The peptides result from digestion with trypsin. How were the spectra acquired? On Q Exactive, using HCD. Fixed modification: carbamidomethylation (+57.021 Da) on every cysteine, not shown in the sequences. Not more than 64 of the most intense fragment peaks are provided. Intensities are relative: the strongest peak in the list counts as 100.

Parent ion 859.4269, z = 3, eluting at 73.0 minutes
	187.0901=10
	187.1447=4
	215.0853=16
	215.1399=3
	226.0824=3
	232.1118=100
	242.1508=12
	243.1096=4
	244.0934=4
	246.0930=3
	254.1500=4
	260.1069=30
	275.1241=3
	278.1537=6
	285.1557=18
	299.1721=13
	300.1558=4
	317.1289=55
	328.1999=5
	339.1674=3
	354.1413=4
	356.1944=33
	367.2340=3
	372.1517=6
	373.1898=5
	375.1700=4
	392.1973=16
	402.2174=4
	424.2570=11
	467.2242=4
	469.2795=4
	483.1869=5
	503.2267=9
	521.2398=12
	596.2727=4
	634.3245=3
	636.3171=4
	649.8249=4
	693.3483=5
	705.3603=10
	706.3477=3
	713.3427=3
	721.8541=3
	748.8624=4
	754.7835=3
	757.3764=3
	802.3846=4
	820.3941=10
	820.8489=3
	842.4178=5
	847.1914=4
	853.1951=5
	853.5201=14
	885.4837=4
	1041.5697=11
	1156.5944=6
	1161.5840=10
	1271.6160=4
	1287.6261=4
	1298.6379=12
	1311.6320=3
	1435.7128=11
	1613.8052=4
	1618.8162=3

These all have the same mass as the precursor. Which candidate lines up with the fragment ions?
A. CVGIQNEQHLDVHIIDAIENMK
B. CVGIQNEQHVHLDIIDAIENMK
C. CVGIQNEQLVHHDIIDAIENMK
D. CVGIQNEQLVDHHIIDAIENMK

C
For the b and y ions, the match counts are 8 for A, 9 for B, 12 for C and 9 for D.

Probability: 99%
Peak labels: 226.0824 internal-NE-H2O, 232.1118 a2, 242.1508 internal-IQ, 243.1096 internal-QN, 244.0934 internal-NE, 246.0930 internal-NM, 260.1069 b2, 275.1241 internal-HH, 278.1537 y2, 299.1721 internal-GIQ, 300.1558 internal-IDA, 317.1289 b3, 354.1413 internal-QNE-H2O, 356.1944 internal-IQN, 372.1517 internal-QNE, 375.1700 y3-NH3, 392.1973 y3, 503.2267 y4-H2O, 521.2398 y4, 634.3245 y5, 649.8249 y11²⁺, 705.3603 y6, 802.3846 y7-H2O, 820.3941 y7, 1161.5840 y10, 1298.6379 y11, 1435.7128 y12